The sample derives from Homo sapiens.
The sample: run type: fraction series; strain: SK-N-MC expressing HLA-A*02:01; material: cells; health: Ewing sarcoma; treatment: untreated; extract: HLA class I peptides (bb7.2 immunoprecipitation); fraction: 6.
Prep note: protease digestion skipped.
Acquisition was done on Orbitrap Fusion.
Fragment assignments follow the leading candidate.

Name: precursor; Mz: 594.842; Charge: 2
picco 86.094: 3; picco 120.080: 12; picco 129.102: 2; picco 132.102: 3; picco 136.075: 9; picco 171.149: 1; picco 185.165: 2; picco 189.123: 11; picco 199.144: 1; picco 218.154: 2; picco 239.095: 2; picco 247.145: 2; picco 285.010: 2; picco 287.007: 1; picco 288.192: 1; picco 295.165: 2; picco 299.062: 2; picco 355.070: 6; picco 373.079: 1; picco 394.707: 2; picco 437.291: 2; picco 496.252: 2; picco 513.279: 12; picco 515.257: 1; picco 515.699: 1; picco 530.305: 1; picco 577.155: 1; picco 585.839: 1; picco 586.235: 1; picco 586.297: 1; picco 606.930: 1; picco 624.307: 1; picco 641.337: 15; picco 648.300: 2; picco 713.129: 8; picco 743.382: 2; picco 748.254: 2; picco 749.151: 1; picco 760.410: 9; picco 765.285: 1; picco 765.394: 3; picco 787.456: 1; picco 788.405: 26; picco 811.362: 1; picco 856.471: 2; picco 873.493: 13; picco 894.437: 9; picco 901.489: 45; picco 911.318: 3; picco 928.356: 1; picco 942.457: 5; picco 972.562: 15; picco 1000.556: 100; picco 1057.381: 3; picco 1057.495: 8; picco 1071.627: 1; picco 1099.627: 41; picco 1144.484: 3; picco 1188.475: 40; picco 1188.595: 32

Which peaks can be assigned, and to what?
b8 1000.556
b7 901.489
b9 1099.627
b6 788.405
b5 641.337
a8 972.562
a7 873.493
b4 513.279
immonium F 120.080
y2 189.123
a6 760.410
b4-17 496.252
b6^2+ 394.707
y3 288.192
int. VV-28 171.149
a9 1071.627
int. VV 199.144
b5-17 624.307
parent-18^2+ 585.839

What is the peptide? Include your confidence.
RQIDQFLVVA [high, 99%]

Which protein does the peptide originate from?
Metastasis-associated protein MTA2 (MTA2, O94776), residues 188 to 197; it is shared, with other genes numbering 1.

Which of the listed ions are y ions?
y2 and y3.